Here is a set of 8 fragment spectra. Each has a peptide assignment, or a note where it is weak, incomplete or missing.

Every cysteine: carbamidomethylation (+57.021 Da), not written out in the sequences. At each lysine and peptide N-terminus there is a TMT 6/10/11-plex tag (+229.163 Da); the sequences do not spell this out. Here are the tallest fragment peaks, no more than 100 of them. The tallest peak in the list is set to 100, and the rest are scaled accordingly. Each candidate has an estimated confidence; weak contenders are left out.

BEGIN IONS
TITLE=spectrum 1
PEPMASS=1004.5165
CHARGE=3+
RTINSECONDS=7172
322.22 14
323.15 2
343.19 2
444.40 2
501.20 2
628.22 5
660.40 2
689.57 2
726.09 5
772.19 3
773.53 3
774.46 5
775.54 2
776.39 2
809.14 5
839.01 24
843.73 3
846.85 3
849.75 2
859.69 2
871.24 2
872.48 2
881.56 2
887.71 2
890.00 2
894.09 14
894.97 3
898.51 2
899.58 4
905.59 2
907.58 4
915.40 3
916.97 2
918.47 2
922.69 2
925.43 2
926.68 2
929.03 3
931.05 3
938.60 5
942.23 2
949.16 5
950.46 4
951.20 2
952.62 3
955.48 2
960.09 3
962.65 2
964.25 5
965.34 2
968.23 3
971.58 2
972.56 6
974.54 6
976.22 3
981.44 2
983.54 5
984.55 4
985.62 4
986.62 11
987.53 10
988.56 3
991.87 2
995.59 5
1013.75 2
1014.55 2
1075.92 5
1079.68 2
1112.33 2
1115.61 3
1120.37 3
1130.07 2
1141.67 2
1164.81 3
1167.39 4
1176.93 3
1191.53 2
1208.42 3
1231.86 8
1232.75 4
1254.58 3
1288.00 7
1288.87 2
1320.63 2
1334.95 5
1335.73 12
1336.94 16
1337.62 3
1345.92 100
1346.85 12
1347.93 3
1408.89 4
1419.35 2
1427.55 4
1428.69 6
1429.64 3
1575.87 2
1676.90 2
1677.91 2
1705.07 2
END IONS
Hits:
#1 ITSENPDEGFKPSSGTVQELN(deam)FR (0.95)
Annotation: 322.22 y(2); 1335.73 y(12); 949.16 y(15)++; 1176.93 y(19)++; 444.40 b(2); 660.40 b(4); 774.46 b(5); 986.62 b(7); 1115.61 b(8); 1676.90 b(11); 839.01 b(11)++; 931.05 b(13)++; 974.54 b(14)++; 1231.86 b(19)++; 1345.92 b(21)++; 1419.35 b(22)++; 1336.94 b(21)-H2O++; 775.54 b(5) M+1; 1677.91 b(11) M+1

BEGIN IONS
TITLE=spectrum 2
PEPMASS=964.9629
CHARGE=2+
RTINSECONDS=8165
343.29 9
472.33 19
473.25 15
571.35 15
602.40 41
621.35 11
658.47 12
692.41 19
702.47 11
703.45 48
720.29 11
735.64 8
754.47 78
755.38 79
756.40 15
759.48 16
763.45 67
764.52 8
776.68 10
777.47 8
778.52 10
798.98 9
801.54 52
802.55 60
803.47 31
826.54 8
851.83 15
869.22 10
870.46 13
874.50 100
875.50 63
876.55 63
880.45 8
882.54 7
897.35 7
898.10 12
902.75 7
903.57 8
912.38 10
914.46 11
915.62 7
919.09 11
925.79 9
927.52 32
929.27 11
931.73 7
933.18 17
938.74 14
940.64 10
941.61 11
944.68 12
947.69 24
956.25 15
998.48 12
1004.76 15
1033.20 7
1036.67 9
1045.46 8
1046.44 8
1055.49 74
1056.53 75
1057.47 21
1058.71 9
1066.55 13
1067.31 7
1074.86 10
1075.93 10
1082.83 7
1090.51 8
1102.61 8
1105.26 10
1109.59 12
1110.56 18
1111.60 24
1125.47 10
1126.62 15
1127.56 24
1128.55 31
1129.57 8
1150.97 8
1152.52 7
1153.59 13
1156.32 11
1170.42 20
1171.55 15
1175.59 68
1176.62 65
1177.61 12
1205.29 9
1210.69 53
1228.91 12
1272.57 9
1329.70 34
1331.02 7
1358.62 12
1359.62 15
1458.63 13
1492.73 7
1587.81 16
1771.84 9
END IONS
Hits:
#1 LEVSTN(deam)GEDWMVYR (0.99)
Annotation: 754.47 y(5); 998.48 y(7); 1055.49 y(8); 1170.42 y(9); 1358.62 y(11); 343.29 b(1); 472.33 b(2); 571.35 b(3); 658.47 b(4); 759.48 b(5); 874.50 b(6); 1175.59 b(9); 1492.73 b(11); 1152.52 y(9)-H2O; 914.46 b(7)-NH3; 903.57 a(7); 956.25 p-H2O++; 875.50 b(6) M+1; 915.62 b(7)-NH3 M+1; 1171.55 y(9) M+1

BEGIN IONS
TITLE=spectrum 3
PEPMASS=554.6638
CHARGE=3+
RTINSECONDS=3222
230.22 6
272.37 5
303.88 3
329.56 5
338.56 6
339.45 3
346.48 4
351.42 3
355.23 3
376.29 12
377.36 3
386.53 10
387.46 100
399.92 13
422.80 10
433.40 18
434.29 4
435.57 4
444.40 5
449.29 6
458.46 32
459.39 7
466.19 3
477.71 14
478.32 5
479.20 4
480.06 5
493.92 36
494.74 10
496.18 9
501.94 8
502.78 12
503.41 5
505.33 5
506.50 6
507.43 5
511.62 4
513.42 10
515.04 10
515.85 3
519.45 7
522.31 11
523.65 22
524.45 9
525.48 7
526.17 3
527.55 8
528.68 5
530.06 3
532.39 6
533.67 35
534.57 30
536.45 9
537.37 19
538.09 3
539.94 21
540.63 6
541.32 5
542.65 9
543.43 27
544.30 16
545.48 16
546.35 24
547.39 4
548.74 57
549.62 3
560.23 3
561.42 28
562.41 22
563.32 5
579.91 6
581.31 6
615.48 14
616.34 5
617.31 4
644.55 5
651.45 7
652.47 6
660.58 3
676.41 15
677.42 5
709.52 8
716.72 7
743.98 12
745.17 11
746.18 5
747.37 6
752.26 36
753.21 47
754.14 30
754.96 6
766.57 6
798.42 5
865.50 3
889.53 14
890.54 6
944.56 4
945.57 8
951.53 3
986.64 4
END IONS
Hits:
#1 KADAAAN(deam)QGK (0.90)
#2 KADAAANQ(deam)GK (0.05)
These differ only in where the modification sits.
Annotation, assuming the first: 376.29 y(1); 433.40 y(2); 561.42 y(3); 676.41 y(4); 747.37 y(5); 889.53 y(7); 502.78 y(8)++; 387.46 b(3)++; 422.80 b(4)++; 458.46 b(5)++; 986.64 b(6); 493.92 b(6)++; 615.48 b(8)++; 548.74 p-H2O+++; 377.36 y(1) M+1; 434.29 y(2) M+1; 677.42 y(4) M+1; 890.54 y(7) M+1

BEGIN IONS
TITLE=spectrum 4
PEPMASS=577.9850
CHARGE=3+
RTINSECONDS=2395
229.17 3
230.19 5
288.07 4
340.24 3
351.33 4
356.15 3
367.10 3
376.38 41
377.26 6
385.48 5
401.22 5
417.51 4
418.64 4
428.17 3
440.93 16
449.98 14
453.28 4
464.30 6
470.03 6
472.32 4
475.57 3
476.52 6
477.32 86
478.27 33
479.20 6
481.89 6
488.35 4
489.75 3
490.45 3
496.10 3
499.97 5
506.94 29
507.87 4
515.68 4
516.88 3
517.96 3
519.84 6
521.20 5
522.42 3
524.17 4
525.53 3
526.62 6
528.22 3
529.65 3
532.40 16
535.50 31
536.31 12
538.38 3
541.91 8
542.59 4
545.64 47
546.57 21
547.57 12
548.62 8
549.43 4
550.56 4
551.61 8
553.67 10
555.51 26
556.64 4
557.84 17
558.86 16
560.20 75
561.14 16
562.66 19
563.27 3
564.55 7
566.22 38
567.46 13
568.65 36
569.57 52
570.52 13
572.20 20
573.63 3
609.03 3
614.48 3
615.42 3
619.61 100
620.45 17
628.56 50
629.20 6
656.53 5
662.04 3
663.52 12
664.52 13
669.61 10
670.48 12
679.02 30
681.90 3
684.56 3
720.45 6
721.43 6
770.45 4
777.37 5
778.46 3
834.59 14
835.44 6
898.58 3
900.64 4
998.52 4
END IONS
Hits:
#1 HSSQTQGGGSVTK (0.99)
Annotation: 376.38 y(1); 477.32 y(2); 663.52 y(4); 720.45 y(5); 834.59 y(7); 532.40 y(9)++; 669.61 b(4); 770.45 b(5); 898.58 b(6); 449.98 b(6)++; 506.94 b(8)++; 535.50 b(9)++; 628.56 b(11)++; 679.02 b(12)++; 440.93 b(6)-H2O++; 619.61 b(11)-H2O++; 572.20 p-H2O+++; 377.26 y(1) M+1; 478.27 y(2) M+1; 835.44 y(7) M+1

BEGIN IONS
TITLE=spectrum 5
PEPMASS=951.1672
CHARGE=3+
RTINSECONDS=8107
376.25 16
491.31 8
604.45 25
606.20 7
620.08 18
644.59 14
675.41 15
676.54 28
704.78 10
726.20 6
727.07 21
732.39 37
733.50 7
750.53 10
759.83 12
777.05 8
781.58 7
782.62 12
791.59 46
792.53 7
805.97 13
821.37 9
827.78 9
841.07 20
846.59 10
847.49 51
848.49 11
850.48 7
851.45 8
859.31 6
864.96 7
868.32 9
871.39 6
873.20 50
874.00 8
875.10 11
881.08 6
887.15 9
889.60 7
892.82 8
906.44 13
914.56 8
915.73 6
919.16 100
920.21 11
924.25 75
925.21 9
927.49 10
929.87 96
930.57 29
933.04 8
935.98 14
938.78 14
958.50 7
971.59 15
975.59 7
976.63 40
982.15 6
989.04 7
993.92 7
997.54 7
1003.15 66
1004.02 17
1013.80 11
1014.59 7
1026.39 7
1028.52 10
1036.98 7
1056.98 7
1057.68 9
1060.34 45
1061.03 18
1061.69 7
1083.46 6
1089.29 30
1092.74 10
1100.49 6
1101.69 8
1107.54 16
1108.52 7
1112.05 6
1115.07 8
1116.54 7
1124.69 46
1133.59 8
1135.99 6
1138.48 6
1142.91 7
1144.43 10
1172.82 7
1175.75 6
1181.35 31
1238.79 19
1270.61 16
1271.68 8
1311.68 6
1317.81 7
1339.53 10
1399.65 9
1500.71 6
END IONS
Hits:
#1 YKPM(ox)MIITEYMEN(deam)GALDK (0.40)
#2 YKP(ox)MMIITEYMEN(deam)GALDK (0.30)
#3 YKPMM(ox)IITEYMEN(deam)GALDK (0.30)
These differ only in where the modification sits.
Annotation, assuming the first: 376.25 y(1); 491.31 y(2); 604.45 y(3); 675.41 y(4); 732.39 y(5); 976.63 y(7); 1107.54 y(8); 1270.61 y(9); 1399.65 y(10); 1500.71 y(11); 929.87 y(14)++; 750.53 b(2); 620.08 b(6)++; 676.54 b(7)++; 727.07 b(8)++; 791.59 b(9)++; 873.20 b(10)++; 938.78 b(11)++; 1060.34 b(13)++; 1089.29 b(14)++; 1124.69 b(15)++; 1181.35 b(16)++; 958.50 y(7)-H2O; 782.62 b(9)-H2O++; 847.49 y(6) or b(3); 1003.15 y(15)++ or b(12)++; 1238.79 b(17)++ or b(6); 1271.68 y(9) M+1

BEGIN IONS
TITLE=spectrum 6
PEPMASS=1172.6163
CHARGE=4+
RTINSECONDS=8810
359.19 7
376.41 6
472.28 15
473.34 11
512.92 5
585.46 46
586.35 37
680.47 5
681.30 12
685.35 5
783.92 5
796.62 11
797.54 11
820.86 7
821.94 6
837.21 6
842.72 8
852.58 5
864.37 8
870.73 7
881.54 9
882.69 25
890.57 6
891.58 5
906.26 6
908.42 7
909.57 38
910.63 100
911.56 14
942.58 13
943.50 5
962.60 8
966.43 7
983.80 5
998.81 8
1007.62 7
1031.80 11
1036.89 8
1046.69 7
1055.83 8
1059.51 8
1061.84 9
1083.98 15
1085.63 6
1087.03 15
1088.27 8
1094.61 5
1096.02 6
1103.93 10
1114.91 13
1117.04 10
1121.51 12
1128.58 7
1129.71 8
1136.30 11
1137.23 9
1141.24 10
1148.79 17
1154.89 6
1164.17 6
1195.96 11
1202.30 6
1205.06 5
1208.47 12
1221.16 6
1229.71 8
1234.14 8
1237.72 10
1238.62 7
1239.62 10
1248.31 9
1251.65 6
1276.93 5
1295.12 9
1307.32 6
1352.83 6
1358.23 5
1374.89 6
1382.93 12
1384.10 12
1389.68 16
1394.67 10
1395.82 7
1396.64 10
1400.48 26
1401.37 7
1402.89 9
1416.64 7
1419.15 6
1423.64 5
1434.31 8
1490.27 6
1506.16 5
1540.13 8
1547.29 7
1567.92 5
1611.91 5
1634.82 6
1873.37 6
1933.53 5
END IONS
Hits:
#1 ELPDSVPQECTVRIYIVRGLELQPQDNNGLCDPYIK (0.35)
#2 DLIADSNPMVVANAVAALSEISESHPNSNLLDLNPQNINK selected as M+1 (0.10)
#3 anything else (0.55)
Annotation, assuming the first: 376.41 y(1); 864.37 y(5); 512.92 y(6)++; 359.19 b(1); 472.28 b(2)

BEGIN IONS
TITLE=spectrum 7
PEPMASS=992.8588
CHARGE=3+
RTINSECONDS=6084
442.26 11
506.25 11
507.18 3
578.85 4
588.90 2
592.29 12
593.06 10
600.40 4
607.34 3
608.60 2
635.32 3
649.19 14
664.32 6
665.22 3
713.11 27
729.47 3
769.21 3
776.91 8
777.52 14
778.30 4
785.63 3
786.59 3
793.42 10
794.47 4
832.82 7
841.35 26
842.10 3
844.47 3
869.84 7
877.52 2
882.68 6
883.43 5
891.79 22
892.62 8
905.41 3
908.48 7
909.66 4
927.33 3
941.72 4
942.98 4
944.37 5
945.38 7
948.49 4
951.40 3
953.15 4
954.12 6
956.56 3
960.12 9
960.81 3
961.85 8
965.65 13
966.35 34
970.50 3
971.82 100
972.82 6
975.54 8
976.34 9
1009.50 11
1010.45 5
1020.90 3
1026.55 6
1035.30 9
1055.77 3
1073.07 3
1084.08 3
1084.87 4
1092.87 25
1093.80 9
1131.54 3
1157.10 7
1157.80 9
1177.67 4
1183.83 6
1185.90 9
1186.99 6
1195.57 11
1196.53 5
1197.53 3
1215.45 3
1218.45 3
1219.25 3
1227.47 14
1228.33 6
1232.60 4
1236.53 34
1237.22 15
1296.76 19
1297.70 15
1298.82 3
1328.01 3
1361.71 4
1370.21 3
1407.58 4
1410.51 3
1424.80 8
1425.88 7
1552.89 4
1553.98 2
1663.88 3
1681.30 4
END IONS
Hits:
#1 KLLQNQIQQQTWTDEGTPSM(ox)R (0.90)
#2 KLLQNQIQQQTWTDEGTP(ox)SMR (0.10)
These differ only in where the modification sits.
Annotation, assuming the first: 506.25 y(4); 607.34 y(5); 664.32 y(6); 793.42 y(7); 908.48 y(8); 1009.50 y(9); 1195.57 y(10); 961.85 y(16)++; 941.72 b(4); 1055.77 b(5); 1183.83 b(6); 592.29 b(6)++; 891.79 b(11)++; 1035.30 b(13)++; 1092.87 b(14)++; 1185.90 b(16)++; 1236.53 b(17)++; 1227.47 b(17)-H2O++; 785.63 a(3); 649.19 b(7)++ or y(11)++; 713.11 y(12)++ or b(8)++; 841.35 b(10)++ or y(14)++; 1296.76 b(7) or y(11); 507.18 y(4) M+1; 665.22 y(6) M+1; 794.47 y(7) M+1; 909.66 y(8) M+1; 1010.45 y(9) M+1; 1196.53 y(10) M+1

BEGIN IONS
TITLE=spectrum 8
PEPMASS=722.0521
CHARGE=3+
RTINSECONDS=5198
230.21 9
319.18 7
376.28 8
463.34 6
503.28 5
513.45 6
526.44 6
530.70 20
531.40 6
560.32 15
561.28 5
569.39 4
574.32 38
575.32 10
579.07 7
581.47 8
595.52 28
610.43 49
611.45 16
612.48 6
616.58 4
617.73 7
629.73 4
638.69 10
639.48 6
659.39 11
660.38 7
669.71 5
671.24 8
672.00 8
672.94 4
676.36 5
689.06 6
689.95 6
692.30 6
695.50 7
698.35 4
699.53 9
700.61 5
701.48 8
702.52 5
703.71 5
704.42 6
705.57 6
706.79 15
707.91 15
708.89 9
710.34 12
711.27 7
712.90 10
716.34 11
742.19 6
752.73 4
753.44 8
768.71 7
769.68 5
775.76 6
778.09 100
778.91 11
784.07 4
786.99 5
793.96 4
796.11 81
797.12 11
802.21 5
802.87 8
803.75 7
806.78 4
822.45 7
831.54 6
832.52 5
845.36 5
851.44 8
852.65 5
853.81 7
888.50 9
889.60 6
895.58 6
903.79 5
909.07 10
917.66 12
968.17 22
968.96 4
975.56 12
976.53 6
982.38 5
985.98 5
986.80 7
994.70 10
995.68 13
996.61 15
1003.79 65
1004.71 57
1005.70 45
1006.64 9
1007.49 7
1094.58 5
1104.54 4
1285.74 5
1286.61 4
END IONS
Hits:
#1 TQN(deam)KEESYDFSK (0.95)
#2 TQ(deam)NKEESYDFSK (0.05)
These differ only in where the modification sits.
Annotation, assuming the first: 376.28 y(1); 463.34 y(2); 610.43 y(3); 888.50 y(5); 975.56 y(6); 1104.54 y(7); 796.11 y(9)++; 917.66 y(11)++; 230.21 b(2)++; 574.32 b(3); 530.70 b(5)++; 595.52 b(6)++; 638.69 b(7)++; 778.09 b(9)++; 851.44 b(10)++; 716.34 p-H2O+++; 575.32 b(3) M+1; 611.45 y(3) M+1; 889.60 y(5) M+1; 976.53 y(6) M+1

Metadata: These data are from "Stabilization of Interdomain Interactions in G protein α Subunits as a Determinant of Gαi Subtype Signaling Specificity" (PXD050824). The sample originates from Homo sapiens. Proteins were subjected to digestion with trypsin. Instrument = Orbitrap Fusion; fragmentation = CID. The fragment scans are low resolution (about ±0.5 m/z).